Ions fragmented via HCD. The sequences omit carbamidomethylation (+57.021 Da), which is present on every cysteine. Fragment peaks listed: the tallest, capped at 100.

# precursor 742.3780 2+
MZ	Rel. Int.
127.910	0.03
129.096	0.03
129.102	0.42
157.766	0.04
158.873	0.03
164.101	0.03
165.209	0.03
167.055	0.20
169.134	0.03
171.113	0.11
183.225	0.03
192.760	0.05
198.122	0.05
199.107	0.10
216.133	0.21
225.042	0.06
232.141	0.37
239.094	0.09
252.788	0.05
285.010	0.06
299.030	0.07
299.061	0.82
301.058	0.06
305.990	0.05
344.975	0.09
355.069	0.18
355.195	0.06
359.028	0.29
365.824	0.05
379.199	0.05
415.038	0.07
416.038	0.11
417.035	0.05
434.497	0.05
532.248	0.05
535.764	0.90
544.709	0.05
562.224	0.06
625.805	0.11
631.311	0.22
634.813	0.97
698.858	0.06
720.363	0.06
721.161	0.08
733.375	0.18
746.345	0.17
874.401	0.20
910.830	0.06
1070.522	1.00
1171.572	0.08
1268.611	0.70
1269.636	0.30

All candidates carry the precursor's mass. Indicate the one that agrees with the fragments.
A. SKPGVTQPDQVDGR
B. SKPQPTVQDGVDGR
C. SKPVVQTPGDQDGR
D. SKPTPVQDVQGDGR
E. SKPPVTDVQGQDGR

Option D, SKPTPVQDVQGDGR. Matched b and y ions: 6 for A, 7 for B, 6 for C, 12 for D and 8 for E.

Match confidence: secure, 99%
Labelled peaks: 198.12 [b2-H2O], 199.11 [b2-NH3], 216.13 [b2], 232.14 [y2], 532.25 [y5], 535.76 [y10++], 625.81 [y12-H2O++], 631.31 [y6], 634.81 [y12++], 698.86 [y13++], 733.38 [precursor-H2O++], 746.35 [y7], 874.40 [y8], 1070.52 [y10], 1171.57 [y11], 1268.61 [y12]